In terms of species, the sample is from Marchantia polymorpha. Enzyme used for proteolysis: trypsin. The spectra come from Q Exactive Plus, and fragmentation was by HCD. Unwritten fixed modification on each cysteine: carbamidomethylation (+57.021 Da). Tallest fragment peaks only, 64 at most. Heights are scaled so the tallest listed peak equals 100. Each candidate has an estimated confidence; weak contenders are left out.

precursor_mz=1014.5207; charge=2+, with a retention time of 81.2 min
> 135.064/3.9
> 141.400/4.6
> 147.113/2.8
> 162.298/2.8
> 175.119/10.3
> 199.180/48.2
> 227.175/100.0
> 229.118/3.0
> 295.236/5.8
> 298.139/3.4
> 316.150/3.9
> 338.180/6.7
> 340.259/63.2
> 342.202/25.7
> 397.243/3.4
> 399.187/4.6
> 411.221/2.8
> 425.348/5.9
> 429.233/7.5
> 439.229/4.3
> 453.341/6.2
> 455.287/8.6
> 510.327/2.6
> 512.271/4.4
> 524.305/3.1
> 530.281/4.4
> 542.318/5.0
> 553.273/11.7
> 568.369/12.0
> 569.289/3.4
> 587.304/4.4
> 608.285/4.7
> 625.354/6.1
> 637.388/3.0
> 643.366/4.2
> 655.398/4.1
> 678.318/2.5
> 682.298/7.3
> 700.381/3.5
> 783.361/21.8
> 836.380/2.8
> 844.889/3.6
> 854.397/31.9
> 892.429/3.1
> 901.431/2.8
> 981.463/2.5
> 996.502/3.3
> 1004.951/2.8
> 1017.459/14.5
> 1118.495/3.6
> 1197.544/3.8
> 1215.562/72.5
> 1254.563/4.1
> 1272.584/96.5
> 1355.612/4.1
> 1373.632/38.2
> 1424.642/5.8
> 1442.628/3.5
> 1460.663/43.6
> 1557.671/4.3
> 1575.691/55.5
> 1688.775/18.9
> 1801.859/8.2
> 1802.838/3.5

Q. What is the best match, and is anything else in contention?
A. LILLDSTGPTYATENTYR
Certainty: high

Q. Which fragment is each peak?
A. 175.119 y(1), 338.180 y(2), 439.229 y(3), 553.273 y(4), 783.361 y(6), 854.397 y(7), 1017.459 y(8), 1215.562 y(10), 608.285 y(10)++, 1272.584 y(11), 1373.632 y(12), 1460.663 y(13), 1575.691 y(14), 1688.775 y(15), 844.889 y(15)++, 1801.859 y(16), 901.431 y(16)++, 227.175 b(2), 340.259 b(3), 453.341 b(4), 568.369 b(5), 655.398 b(6), 836.380 y(7)-H2O, 1197.544 y(10)-H2O, 1254.563 y(11)-H2O, 1355.612 y(12)-H2O, 678.318 y(12)-H2O++, 1557.671 y(14)-H2O, 892.429 y(16)-H2O++, 637.388 b(6)-H2O, 199.180 a(2), 425.348 a(4), 229.118 internal LD, 298.139 internal LDS-H2O, 316.150 internal LDS, 342.202 internal LLD, 429.233 internal LLDS, 455.287 internal ILLD

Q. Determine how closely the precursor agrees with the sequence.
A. The calculated m/z is 1014.5178, so the error is +2.8 ppm.

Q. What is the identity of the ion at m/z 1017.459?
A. The peak at m/z 1017.459 belongs to y(8), i.e. the last 8 residues (YATENTYR), charge 1+.